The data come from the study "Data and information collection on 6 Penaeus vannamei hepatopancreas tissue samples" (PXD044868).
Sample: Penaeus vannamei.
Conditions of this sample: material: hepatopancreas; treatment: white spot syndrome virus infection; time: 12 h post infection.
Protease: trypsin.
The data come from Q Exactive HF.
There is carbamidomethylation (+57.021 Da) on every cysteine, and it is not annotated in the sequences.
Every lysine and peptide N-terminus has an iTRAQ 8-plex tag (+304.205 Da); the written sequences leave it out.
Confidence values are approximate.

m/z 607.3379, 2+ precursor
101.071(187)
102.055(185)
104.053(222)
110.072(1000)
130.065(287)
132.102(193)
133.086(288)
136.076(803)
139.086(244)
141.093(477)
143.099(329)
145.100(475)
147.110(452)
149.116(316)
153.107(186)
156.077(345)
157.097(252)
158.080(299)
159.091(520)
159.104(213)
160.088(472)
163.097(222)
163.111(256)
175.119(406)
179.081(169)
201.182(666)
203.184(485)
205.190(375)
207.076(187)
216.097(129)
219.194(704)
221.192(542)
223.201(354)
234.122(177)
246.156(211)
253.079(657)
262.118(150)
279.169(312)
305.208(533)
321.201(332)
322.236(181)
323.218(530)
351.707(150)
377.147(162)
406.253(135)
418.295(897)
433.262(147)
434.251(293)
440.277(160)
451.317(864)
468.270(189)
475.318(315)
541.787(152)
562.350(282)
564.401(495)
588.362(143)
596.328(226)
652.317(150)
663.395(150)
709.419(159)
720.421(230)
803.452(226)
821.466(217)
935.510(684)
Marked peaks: {"132.102": "y1 +I", "279.169": "y2 +F", "418.295": "b1 +L", "475.318": "b2 +G", "562.350": "b3 +S", "663.395": "b4 +T", "720.421": "b5 +G", "821.466": "b6 +T", "935.510": "b7 +N", "803.452": "b6-H2O"}
Top hit: LGSTGTNFI - 99%
Matched intensity: 16% | Backbone bonds with an ion: 8 of 8 | Protein: Myosin heavy chain 95F (C7M84_004924, A0A3R7N3Q3) | Position in protein: 656-664 | Taxon: Penaeus vannamei | Observed mass: 1212.661 Da | Residues whose order the peaks leave open: none